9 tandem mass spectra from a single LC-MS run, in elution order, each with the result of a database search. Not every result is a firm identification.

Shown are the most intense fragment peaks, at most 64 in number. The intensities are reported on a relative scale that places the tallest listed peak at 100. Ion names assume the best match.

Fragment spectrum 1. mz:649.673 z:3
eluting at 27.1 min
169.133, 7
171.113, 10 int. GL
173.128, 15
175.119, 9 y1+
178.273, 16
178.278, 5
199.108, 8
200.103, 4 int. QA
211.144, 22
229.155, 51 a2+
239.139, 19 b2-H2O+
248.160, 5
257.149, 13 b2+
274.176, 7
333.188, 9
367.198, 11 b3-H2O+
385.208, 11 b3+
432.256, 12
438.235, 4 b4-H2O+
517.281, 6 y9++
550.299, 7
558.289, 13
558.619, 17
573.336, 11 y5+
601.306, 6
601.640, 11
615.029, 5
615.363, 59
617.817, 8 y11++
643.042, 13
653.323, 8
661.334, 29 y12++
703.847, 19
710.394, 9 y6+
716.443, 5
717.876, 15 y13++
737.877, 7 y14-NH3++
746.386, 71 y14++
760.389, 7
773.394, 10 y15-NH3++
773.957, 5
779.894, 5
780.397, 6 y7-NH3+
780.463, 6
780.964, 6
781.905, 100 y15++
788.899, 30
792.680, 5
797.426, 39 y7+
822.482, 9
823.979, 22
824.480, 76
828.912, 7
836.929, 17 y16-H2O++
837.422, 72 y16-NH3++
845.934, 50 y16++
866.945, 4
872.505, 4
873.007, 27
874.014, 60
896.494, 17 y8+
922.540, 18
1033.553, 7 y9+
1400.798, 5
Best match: [Acetyl]-TLQAGLSSNHVSHGEVLR (prob. 0.55)
Measured neutral mass: 1945.997 Da

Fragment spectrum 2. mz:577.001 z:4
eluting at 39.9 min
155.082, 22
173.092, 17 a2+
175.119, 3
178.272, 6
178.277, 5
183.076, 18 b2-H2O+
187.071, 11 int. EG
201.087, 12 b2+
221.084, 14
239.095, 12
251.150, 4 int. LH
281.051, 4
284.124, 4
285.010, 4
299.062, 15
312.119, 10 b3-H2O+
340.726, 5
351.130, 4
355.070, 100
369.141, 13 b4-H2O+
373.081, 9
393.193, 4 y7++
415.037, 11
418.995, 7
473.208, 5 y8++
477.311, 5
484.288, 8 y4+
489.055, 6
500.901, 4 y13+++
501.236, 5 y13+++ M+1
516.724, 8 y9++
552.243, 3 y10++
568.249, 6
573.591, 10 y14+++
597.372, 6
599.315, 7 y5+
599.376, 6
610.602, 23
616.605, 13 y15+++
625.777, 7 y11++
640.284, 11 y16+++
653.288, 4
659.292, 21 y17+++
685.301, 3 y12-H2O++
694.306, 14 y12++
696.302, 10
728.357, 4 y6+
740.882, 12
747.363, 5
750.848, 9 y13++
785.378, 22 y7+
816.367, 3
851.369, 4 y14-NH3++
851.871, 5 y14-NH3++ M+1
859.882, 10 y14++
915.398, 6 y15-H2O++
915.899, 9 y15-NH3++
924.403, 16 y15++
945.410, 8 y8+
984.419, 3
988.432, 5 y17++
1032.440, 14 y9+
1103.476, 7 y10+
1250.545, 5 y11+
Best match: EAEGAEW[Dioxidation]LHFASC[Carbamidomethyl]GEDHTVK (prob. 0.90)
Mods: dioxidation on W7 and carbamidomethylation on C13
Bond coverage: 15 of 19
Measured neutral mass: 2303.975 Da
Residues the ladder does not order: E1-A2, H17-K20

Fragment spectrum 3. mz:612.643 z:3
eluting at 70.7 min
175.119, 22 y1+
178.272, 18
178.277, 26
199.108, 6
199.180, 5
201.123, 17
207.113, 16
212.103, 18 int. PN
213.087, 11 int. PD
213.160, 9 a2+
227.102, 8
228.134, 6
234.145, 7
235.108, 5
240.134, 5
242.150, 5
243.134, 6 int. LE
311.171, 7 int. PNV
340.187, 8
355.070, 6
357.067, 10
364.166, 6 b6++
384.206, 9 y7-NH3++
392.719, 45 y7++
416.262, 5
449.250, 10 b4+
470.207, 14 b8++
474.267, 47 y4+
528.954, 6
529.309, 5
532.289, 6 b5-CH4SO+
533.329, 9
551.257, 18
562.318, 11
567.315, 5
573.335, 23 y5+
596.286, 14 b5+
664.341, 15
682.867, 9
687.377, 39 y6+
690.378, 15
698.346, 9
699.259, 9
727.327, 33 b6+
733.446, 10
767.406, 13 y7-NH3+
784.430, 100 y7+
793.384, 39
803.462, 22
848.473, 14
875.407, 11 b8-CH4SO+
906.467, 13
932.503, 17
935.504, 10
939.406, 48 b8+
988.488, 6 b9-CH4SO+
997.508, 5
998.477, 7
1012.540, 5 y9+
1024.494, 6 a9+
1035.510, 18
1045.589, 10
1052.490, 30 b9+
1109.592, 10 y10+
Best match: [Acetyl]-VVAHM[Oxidation]MPDLPNVGLER (prob. 0.70)
Measured neutral mass: 1834.907 Da

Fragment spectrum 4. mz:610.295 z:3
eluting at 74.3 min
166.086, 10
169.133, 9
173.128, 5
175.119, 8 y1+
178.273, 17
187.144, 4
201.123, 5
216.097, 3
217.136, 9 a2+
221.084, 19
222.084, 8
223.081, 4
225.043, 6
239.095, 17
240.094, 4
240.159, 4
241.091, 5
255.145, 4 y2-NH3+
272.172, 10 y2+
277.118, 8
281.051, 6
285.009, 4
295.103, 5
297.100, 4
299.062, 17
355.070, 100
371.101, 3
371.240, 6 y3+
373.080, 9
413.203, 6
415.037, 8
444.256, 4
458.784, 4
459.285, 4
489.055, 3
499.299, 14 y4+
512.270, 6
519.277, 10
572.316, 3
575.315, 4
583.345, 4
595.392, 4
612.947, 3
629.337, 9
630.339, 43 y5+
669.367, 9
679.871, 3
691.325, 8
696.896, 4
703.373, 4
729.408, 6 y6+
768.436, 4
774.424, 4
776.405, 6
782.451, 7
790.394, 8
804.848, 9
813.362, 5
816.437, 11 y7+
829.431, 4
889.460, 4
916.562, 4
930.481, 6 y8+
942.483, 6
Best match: LMTQFN[Deamidated]YNSVMQVPR (prob. 0.70); else LMTQ[Deamidated]FNYNSVMQVPR (prob. 0.15)
Measured neutral mass: 1827.863 Da

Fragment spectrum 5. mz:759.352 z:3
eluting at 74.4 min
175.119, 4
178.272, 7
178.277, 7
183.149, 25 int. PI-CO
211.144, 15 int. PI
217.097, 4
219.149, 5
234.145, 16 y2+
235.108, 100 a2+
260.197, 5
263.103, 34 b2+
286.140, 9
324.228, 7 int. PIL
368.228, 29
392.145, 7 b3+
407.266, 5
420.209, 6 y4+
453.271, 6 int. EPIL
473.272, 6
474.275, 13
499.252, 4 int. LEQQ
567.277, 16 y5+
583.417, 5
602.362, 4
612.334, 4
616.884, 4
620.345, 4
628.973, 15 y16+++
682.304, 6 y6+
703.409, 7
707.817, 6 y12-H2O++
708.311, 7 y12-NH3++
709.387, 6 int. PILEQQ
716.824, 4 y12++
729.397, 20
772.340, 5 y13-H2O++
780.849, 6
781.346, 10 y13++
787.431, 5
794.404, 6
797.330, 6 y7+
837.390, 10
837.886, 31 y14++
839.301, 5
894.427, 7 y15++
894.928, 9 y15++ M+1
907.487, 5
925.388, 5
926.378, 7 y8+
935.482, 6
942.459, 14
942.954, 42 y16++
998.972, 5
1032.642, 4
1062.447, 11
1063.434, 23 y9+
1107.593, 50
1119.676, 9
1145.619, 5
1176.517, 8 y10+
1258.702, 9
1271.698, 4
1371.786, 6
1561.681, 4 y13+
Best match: DFEPILEQQIHQ[Deamidated]DDFGESK (prob. 0.90)
Mods: deamidation on Q12
Bond coverage: 14 of 18
Measured neutral mass: 2275.034 Da
Residues the ladder does not order: D1-F2, G16-E17, S18-K19

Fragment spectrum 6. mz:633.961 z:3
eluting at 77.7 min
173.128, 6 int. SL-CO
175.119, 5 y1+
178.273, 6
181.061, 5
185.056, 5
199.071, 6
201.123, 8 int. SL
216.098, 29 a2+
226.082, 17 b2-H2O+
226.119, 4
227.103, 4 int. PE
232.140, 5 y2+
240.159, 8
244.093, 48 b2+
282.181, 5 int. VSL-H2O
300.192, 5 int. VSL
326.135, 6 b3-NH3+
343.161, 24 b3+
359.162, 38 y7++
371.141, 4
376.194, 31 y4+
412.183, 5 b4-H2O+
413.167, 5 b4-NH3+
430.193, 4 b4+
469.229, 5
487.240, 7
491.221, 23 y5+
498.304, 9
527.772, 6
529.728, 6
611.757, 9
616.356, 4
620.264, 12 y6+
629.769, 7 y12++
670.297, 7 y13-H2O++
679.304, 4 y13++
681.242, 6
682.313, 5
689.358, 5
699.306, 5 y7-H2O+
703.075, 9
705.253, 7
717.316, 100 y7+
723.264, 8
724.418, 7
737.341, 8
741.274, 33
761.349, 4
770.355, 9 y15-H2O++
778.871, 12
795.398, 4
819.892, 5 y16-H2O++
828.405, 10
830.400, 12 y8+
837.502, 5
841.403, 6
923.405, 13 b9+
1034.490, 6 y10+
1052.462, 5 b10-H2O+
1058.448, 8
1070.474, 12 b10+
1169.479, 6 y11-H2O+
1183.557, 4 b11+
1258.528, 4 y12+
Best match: NEVSLVAEGFLPEDGSGR with an aluminium ion in place of three protons (+23.958 Da) (unlocalised) (prob. 0.90)
Measured neutral mass: 1898.861 Da

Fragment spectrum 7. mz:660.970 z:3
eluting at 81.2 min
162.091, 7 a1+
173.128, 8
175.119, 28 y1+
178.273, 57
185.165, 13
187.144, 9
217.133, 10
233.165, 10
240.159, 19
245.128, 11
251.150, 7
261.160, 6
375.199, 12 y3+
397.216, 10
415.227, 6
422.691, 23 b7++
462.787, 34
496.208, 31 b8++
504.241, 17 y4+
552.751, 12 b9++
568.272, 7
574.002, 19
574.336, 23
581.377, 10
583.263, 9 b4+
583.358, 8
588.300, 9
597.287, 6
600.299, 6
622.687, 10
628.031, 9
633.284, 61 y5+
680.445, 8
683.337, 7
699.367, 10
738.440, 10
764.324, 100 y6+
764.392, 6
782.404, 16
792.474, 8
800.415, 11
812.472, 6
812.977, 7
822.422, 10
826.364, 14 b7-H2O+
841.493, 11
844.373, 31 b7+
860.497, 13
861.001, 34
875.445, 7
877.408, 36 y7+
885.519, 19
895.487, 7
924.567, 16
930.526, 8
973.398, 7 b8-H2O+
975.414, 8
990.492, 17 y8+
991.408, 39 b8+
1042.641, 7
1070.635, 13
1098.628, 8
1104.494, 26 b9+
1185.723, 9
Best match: [Acetyl]-FQHQGFGM[Oxidation]LLMEEAER (prob. 0.70)
Measured neutral mass: 1979.888 Da

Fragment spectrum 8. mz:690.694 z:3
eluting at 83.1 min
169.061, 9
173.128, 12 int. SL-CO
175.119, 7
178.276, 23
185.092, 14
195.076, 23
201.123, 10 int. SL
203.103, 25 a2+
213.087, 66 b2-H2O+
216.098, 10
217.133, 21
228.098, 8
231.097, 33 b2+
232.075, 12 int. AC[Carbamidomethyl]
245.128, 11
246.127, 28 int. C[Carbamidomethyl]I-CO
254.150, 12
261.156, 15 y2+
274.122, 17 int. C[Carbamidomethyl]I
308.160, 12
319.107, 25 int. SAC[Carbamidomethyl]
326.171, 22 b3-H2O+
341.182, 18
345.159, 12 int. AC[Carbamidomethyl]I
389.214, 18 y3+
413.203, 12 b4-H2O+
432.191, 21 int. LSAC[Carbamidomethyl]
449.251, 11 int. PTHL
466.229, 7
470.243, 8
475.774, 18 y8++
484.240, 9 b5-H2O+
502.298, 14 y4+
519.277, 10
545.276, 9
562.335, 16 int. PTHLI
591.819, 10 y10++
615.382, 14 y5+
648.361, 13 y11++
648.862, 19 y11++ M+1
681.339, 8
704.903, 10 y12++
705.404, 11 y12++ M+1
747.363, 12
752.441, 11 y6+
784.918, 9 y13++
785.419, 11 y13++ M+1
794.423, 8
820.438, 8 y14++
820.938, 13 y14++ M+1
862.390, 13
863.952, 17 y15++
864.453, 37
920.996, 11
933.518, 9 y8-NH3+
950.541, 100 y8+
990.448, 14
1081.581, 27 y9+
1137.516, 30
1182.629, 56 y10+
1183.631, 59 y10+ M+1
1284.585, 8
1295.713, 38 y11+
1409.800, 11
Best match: [Acetyl]-TSLSAC[Carbamidomethyl]IITMPTHLIQNK (prob. 0.85)
Mods: acetylation on the N-terminus and carbamidomethylation on C6
Bond coverage: 14 of 17
Measured neutral mass: 2069.060 Da
Residues the ladder does not order: T1-S2, P11-T12, N17-K18

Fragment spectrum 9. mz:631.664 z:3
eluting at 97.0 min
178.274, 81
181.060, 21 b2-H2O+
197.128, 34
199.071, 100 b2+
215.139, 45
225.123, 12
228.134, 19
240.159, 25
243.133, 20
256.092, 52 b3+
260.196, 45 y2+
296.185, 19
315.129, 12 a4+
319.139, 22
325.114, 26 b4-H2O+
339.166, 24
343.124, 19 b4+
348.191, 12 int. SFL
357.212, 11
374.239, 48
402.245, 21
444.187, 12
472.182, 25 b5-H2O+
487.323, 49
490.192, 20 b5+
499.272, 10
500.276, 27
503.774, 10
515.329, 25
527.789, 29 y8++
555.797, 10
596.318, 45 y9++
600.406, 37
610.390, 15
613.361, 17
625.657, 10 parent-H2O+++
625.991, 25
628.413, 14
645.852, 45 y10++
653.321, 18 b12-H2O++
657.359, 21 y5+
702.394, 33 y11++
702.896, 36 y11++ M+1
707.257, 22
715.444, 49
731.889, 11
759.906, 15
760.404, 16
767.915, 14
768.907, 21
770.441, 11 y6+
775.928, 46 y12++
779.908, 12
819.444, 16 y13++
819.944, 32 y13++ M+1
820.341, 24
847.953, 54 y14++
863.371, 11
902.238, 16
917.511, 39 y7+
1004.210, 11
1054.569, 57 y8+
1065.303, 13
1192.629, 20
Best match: T[Dehydrated]DGSFLVHHFLSFYLK (prob. 0.50); else TD[Dehydrated]GSFLVHHFLSFYLK (prob. 0.40)
Measured neutral mass: 1891.970 Da

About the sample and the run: Digestion of the proteins employed trypsin. Instrument = Orbitrap Fusion Lumos.